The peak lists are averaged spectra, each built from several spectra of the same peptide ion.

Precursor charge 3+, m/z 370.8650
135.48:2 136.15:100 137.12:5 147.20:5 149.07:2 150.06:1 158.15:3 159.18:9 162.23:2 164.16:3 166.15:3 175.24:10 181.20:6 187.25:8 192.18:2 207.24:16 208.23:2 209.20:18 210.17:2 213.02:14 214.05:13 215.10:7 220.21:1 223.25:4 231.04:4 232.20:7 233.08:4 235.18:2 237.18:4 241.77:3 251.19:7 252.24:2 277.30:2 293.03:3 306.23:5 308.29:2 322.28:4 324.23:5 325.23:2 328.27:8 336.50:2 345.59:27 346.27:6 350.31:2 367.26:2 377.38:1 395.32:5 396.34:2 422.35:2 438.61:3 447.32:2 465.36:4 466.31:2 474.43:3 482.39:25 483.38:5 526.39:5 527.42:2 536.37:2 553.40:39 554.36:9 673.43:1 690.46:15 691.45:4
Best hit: YASVHAHLGR [99%]
Monoisotopic mass: 1109.5730 Da; Bond coverage: 8 of 9; Order not fixed by the main ion series: H7-L8
Annotated peaks: {"136.15": "Imm-Y", "553.40": "y5", "345.59": "y6^2", "482.39": "y4", "207.24": "a2", "690.46": "y6", "175.24": "y1", "554.36": "y5+i", "328.27": "y3-NH3", "232.20": "y2", "395.32": "y7^2", "483.38": "y4+i", "322.28": "b3", "691.45": "y6+i", "474.43": "y9^2", "158.15": "y1-NH3", "235.18": "b2", "277.30": "y5^2"}

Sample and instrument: The biological material was derived from Zea mays. Which fragmentation method? HCD. Low-resolution MS/MS; allow 0.5 m/z on fragment masses.